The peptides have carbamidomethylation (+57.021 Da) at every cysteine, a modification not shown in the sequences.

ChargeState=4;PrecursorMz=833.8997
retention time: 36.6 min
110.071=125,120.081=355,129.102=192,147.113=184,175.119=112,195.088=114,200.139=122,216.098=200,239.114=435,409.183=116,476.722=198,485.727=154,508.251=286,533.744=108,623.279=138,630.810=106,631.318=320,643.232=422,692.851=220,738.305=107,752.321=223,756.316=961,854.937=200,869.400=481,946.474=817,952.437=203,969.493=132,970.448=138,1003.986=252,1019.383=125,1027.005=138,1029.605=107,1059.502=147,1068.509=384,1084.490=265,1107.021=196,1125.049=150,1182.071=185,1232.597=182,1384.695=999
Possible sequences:
- THSDSDILTNIEDPSSHVPEFSSSSKTSTVK (confidence 90%)
Modified residues: none
Chemical formula: C140H222N38O56
Theoretical neutral mass: 3331.5692 Da
Precursor error: +0.2 ppm
Share of listed intensity explained: 83%
Order not shown by the fragments: T1-H2, S3-D6, P14-V18, P19-V30
Interpreted peaks: y1 147.113, y13 1384.695, y13²⁺ 692.851, y18²⁺ 946.474, y18³⁺ 631.318, y19²⁺ 1003.986, y20²⁺ 1068.509, y21²⁺ 1125.049, y22²⁺ 1182.071, y23²⁺ 1232.597, b2 239.114, b6 643.232, b7 756.316, b8 869.400, b9 970.448, b9²⁺ 485.727, b10 1084.490, y1-H2O 129.102, y20-H2O²⁺ 1059.502, b7-H2O 738.305, b9-H2O 952.437, b9-H2O²⁺ 476.722, b10-H2O²⁺ 533.744, int. TN 216.098, int. PSSH 409.183, int. PSSHV 508.251, immonium H 110.071, immonium F 120.081

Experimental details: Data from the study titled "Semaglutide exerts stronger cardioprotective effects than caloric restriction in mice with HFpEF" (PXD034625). Taxon: Mus musculus. Proteins were proteolysed with trypsin. The fragments were produced by HCD.